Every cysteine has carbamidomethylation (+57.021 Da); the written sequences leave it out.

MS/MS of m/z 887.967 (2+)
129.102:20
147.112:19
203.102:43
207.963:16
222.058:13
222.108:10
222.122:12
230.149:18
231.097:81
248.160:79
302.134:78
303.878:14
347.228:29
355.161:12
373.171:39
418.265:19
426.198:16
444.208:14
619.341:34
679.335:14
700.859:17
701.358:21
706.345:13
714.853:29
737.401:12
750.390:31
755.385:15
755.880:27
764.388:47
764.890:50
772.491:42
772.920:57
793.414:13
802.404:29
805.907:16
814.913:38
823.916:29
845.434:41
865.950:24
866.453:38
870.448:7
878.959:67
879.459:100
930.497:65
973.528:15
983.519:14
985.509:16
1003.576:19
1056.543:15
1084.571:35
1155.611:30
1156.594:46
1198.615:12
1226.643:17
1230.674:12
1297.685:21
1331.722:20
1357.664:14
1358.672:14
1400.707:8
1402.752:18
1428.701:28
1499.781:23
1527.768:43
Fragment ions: 147.112 y1, 248.160 y2, 347.228 y3, 418.265 y4, 619.341 y6, 845.434 y8, 973.528 y9, 1230.674 y11, 1331.722 y12, 1402.752 y13, 737.401 y14(2+), 772.920 y15(2+), 231.097 b2, 302.134 b3, 373.171 b4, 444.208 b5, 802.404 b8, 930.497 b9, 1156.594 b11, 1357.664 b13, 679.335 b13(2+), 1428.701 b14, 714.853 b14(2+), 1527.768 b15, 764.388 b15(2+), 814.913 b16(2+), 129.102 y1-H2O, 230.149 y2-H2O, 355.161 b4-H2O, 426.198 b5-H2O, 706.345 b14-NH3(2+), 755.385 b15-H2O(2+), 755.880 b15-NH3(2+), 805.907 b16-H2O(2+), 203.102 a2, 1400.707 a14, 1499.781 a15, 878.959 parent-H2O(2+), 879.459 parent-NH3(2+), 764.890 b15(2+) iso1, 1358.672 b13 iso1
Peptide call: TEAAATTRKPESNAVTK, probability 99%
Elemental formula: C73H127N23O28; Cleavages seen: 12 of 16; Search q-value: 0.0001; Source protein: Microtubule-associated protein 4 (MAP4, P27816); Species: Homo sapiens

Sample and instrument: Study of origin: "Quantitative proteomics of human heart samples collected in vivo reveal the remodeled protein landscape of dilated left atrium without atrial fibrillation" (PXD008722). Sample species: Homo sapiens. Peptides were produced with trypsin as the protease. For these measurements the instrument was Q Exactive and fragmentation was done by HCD.